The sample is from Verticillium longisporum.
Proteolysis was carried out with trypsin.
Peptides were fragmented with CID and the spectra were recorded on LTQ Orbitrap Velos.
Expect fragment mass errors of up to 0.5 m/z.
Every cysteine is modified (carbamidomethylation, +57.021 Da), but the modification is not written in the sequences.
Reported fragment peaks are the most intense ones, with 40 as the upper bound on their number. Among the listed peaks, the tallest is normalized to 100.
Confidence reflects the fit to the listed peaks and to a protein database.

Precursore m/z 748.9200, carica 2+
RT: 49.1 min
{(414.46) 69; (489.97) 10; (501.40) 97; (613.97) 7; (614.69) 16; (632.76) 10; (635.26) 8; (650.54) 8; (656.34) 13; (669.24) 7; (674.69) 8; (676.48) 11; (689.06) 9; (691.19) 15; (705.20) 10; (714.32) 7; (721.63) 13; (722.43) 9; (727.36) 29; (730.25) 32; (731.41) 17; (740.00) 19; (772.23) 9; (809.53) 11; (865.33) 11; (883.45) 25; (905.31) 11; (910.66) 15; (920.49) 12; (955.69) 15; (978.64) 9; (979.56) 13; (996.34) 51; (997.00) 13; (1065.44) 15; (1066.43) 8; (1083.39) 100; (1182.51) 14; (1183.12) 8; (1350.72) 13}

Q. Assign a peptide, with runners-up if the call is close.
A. NAEGGLDILISPAVK (99%)

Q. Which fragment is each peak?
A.
y4: 414.46
y5: 501.40
y7: 727.36
y9: 955.69
y12: 1182.51
y13²⁺: 656.34
b9: 883.45
b10: 996.34
b11: 1083.39
b14: 1350.72
b9-H2O: 865.33
b10-H2O: 978.64
b10-NH3: 979.56
b11-H2O: 1065.44
precursor-H2O²⁺: 740.00
b11-H2O+i: 1066.43

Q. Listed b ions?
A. b9, b10, b11 and b14.